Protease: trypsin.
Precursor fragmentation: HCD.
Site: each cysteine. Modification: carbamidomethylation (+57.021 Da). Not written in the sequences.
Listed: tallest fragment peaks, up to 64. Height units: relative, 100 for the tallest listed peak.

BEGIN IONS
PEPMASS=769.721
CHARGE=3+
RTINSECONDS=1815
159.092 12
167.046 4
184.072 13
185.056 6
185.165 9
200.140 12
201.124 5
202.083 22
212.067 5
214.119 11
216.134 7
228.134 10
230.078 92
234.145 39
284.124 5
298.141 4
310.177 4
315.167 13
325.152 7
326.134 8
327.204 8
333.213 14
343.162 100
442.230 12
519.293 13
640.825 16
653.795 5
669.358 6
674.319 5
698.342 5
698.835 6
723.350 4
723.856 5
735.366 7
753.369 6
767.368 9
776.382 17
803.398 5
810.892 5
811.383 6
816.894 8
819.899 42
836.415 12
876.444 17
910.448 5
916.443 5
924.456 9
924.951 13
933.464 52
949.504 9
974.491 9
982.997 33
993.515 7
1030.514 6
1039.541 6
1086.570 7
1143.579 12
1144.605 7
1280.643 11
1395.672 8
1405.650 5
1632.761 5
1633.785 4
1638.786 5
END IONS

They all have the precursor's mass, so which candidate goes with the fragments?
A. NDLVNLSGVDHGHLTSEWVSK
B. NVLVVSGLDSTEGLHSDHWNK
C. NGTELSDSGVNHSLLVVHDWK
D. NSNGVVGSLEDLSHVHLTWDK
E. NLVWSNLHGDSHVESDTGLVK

A, peptide NDLVNLSGVDHGHLTSEWVSK.

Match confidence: near certain
Fragment ions:
ion	m/z
b3	343.16
b2	230.08
y17 2+	933.46
y15 2+	819.90
y2	234.15
y18 2+	983.00
a2	202.08
y16 2+	876.44
y14 2+	776.38
y11 2+	640.83
y3	333.21
a3	315.17
y4	519.29
y17-NH3 2+	924.95
W immonium	159.09
internal-NL-CO	200.14
y7	836.42
y10	1143.58
b4	442.23
y11	1280.64
internal-VN	214.12
internal-NL	228.13
y8	949.50
y17-H2O 2+	924.46
y18-NH3 2+	974.49
b3-NH3	326.13
y12	1395.67
internal-LVN	327.20
y9	1086.57
y6	735.37
y2-H2O	216.13
b3-H2O	325.15
y19 2+	1039.54
y15-NH3 2+	811.38
b6	669.36
y12 2+	698.34
internal-LS	201.12
b2-H2O	212.07
y15-H2O 2+	810.89
y15	1638.79